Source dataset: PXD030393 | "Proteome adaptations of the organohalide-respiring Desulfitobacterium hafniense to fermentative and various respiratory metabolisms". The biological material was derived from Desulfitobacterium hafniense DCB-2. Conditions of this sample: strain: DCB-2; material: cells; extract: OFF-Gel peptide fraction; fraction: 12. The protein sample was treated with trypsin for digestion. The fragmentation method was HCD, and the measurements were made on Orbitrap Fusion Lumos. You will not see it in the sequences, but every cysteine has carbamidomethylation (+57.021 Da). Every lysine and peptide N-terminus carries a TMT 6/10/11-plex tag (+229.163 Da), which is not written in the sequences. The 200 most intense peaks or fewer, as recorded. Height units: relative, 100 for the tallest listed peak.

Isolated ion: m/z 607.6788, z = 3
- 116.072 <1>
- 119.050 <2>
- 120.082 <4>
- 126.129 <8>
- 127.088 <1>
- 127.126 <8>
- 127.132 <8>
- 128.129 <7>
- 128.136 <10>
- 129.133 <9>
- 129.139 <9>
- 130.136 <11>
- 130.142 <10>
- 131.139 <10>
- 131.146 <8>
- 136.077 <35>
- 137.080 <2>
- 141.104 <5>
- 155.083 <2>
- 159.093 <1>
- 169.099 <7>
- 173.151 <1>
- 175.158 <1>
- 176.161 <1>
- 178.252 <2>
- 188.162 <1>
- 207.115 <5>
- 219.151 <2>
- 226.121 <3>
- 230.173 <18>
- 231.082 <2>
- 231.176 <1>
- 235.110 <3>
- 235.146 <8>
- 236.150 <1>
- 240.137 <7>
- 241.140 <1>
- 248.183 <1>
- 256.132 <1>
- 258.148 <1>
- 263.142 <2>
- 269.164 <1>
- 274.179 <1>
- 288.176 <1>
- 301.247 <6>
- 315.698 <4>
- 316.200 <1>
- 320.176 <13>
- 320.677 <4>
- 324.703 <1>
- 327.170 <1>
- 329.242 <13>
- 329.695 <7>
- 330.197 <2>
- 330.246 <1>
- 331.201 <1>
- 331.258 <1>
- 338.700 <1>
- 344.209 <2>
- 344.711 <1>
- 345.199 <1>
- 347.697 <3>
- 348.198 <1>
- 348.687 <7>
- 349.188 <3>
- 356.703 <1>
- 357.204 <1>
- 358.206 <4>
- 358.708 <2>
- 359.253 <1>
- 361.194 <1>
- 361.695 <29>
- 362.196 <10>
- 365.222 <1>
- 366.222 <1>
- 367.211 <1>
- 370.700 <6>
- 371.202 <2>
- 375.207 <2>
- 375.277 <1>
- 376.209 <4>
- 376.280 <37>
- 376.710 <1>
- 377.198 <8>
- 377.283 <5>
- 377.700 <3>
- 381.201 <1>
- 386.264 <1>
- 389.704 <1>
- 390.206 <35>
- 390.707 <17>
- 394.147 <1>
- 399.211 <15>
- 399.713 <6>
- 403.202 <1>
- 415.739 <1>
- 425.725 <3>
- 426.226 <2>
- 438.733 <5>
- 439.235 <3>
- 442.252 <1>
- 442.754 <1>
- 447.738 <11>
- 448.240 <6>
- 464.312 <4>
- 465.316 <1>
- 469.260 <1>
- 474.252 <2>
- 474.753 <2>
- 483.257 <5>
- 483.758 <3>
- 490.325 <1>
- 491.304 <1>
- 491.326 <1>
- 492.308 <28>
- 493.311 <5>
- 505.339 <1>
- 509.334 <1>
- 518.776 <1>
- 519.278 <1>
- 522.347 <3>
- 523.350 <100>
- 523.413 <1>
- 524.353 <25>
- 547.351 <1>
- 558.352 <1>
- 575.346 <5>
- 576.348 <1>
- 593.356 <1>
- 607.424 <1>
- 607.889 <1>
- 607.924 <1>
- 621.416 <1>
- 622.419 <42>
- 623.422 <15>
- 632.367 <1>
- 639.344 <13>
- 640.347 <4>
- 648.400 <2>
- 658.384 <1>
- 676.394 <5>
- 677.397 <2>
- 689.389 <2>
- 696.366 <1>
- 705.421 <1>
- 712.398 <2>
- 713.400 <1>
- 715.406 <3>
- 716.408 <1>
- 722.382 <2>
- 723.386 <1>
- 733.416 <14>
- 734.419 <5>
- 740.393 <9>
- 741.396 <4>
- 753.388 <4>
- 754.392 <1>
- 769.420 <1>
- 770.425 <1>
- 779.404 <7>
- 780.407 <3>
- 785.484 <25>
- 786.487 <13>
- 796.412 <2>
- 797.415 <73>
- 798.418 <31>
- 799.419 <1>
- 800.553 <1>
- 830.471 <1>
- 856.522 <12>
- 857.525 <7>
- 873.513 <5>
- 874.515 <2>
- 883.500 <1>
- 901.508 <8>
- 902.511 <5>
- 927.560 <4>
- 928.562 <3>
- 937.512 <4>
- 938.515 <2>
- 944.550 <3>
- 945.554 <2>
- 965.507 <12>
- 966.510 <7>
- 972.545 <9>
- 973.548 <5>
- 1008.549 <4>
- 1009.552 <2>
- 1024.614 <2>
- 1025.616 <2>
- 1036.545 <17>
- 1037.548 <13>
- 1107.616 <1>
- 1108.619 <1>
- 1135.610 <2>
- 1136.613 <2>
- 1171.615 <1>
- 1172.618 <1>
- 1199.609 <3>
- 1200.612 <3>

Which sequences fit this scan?
VYM(+15.99)TGPAAYVFK
Certainty: 99%

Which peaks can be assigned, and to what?
mz,ion
120.082,imm. F
126.129,reporter
127.088,int GP-CO
127.126,reporter
127.132,reporter
128.129,reporter
128.136,reporter
129.133,reporter
129.139,reporter
130.136,reporter
130.142,reporter
131.139,reporter
131.146,reporter
136.077,imm. Y
137.080,imm. Y isotope
141.104,int PA-CO
155.083,int GP
169.099,int PA
207.115,int AY-CO
226.121,int GPA
230.173,tag ion
231.176,tag ion isotope
235.110,int AY
235.146,int YV-CO
236.150,int YV-CO isotope
240.137,int PAA
241.140,int PAA isotope
256.132,int TGP
263.142,int YV
301.247,a1
327.170,int TGPA
329.242,b1
330.246,b1 isotope
359.253,y1-NH3
376.280,y1
377.283,y1 isotope
403.202,int PAAY
464.312,a2
465.316,a2 isotope
492.308,b2
493.311,b2 isotope
505.339,y2-H2O
523.350,y2
524.353,y2 isotope
575.346,b3-CH4SO
576.348,b3-CH4SO isotope
622.419,y3
623.422,y3 isotope
639.344,b3
640.347,b3 isotope
676.394,b4-CH4SO
677.397,b4-CH4SO isotope
712.398,a4
713.400,a4 isotope
722.382,b4-H2O
723.386,b4-H2O isotope
733.416,b5-CH4SO
734.419,b5-CH4SO isotope
740.393,b4
741.396,b4 isotope
769.420,a5
770.425,a5 isotope
779.404,b5-H2O
780.407,b5-H2O isotope
785.484,y4
786.487,y4 isotope
797.415,b5
798.418,b5 isotope
799.419,b5 2nd isotope
830.471,b6-CH4SO
856.522,y5
857.525,y5 isotope
901.508,b7-CH4SO
902.511,b7-CH4SO isotope
927.560,y6
928.562,y6 isotope
937.512,a7
938.515,a7 isotope
965.507,b7
966.510,b7 isotope
972.545,b8-CH4SO
973.548,b8-CH4SO isotope
1008.549,a8
1009.552,a8 isotope
1024.614,y7
1025.616,y7 isotope
1036.545,b8
1037.548,b8 isotope
1135.610,b9-CH4SO
1136.613,b9-CH4SO isotope
1171.615,a9
1172.618,a9 isotope
1199.609,b9
1200.612,b9 isotope